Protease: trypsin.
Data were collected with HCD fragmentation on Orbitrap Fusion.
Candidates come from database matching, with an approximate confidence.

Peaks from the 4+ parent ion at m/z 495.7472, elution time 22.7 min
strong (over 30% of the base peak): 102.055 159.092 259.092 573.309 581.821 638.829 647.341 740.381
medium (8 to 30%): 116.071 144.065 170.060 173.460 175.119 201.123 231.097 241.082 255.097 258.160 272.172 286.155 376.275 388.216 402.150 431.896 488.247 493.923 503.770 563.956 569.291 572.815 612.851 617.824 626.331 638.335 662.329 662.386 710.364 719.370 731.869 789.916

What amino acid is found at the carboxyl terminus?
Arginine [R].

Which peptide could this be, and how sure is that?
(ac)-TEEVWMGTWRPHRPR - 99%

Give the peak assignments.
y10++ at 647.341, y9++ at 581.821, y11++ at 740.381, W immonium at 159.092, y9-NH3++ at 573.309, internal EE at 259.092, E immonium at 102.055, y10-NH3++ at 638.829, b2-H2O at 255.097, y11-NH3++ at 731.869, y10+++ at 431.896, y11+++ at 493.923, b1 at 144.065, internal EE-H2O at 241.082, internal EE-CO at 231.097, y12++ at 789.916, a1 at 116.071, y9+++ at 388.216, y2 at 272.172, internal VW at 286.155, b3 at 402.150, y1 at 175.119, y10-H2O++ at 638.335, y5 at 662.386, y9-H2O++ at 572.815, internal VW-CO at 258.160

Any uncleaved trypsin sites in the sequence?
There are none.

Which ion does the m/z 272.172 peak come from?
For m/z 272.172, the assignment is y2: the last 2 residues (PR), charge 1+.

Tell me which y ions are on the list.
y1, y2, y5, y9, y10, y11 and y12.

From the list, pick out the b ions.
b1 and b3.